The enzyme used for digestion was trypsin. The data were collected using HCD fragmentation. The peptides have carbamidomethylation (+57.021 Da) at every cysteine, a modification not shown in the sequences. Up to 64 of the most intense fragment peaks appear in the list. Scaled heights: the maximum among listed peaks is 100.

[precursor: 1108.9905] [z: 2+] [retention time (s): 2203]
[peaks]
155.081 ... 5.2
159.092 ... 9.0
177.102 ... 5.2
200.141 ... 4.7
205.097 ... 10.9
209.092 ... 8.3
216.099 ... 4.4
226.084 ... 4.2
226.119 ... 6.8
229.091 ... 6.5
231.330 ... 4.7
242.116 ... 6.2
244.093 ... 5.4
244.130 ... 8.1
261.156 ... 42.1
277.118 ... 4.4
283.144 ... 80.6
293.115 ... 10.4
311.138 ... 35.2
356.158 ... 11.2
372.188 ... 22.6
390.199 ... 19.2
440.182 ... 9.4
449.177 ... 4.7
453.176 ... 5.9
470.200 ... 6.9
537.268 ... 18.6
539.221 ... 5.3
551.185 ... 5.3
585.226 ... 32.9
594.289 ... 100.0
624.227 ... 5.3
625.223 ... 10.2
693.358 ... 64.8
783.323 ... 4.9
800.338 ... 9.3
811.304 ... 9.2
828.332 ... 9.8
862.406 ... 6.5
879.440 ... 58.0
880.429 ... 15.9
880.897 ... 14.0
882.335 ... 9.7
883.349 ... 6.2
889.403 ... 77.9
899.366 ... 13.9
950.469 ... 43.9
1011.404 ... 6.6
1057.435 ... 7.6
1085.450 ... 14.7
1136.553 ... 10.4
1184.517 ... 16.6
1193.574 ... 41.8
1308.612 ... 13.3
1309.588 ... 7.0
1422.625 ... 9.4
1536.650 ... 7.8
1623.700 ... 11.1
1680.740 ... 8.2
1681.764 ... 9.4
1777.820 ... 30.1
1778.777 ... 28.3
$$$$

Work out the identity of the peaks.
261.156: y2 +NK
390.199: y3 +E
537.268: y4 +F
594.289: y5 +G
693.358: y6 +V
879.440: y7 +W
950.469: y8 +A
1136.553: y9 +W
1193.574: y10 +G
1308.612: y11 +D
889.403: y16++
311.138: b2 +FY
440.182: b3 +E
1623.700: b14
244.130: y2-NH3
372.188: y3-H2O
862.406: y7-NH3
880.897: y16-NH3++
283.144: a2
155.081: internal PG
177.102: internal GF-CO
205.097: internal GF
216.099: internal EN-CO
226.084: internal EN-H2O
242.116: internal PGS
244.093: internal EN
277.118: internal FE
293.115: internal YE
356.158: internal PGSN
470.200: internal PGSNN
585.226: internal PGSNND
159.092: imm. W

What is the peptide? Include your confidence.
- FYEPGSNNDGWAWVGFENK - 0.99

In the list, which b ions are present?
b2, b3 and b14.

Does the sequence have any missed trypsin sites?
None.

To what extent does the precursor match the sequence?
The theoretical m/z is 1108.9872, which gives an error of +2.9 ppm.